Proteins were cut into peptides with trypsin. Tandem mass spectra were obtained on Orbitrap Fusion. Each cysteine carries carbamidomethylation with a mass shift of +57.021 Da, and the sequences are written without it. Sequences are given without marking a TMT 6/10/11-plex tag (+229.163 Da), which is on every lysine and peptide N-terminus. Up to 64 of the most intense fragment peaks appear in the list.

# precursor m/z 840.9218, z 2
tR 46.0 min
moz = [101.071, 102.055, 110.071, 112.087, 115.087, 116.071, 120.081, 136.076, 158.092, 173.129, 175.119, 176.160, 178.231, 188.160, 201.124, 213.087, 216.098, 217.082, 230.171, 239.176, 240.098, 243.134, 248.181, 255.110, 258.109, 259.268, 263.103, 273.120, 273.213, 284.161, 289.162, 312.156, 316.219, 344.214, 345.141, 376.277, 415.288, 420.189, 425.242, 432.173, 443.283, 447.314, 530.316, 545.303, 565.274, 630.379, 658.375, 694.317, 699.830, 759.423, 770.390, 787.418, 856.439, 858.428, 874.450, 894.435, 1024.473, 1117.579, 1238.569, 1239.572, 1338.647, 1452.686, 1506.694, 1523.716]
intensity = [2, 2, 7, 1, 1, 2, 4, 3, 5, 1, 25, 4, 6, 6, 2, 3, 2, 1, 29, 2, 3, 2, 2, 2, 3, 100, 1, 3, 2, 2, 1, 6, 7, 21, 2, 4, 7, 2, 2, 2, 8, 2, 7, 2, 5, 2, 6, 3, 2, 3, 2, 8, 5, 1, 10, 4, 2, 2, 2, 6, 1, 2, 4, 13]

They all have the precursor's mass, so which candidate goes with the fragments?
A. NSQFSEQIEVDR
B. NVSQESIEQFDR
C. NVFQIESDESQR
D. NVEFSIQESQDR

Candidate B: NVSQESIEQFDR. Matches among the b and y ions: 2 for A, 11 for B, 4 for C and 4 for D.

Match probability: 99%
Explained peaks:
  175.119 y1
  565.274 y4
  694.317 y5
  894.435 y7
  1238.569 y10
  344.214 b1
  443.283 b2
  530.316 b3
  658.375 b4
  787.418 b5
  874.450 b6
  158.092 y1-17
  273.120 y2-17
  420.189 y3-17
  770.390 b5-17
  856.439 b6-18
  316.219 a1
  415.288 a2
  630.379 a4
  759.423 a5
  345.141 int. SQE
  432.173 int. SQES
  101.071 Q immonium
  102.055 E immonium
  112.087 R-17 immonium
  120.081 F immonium
  230.171 intact tag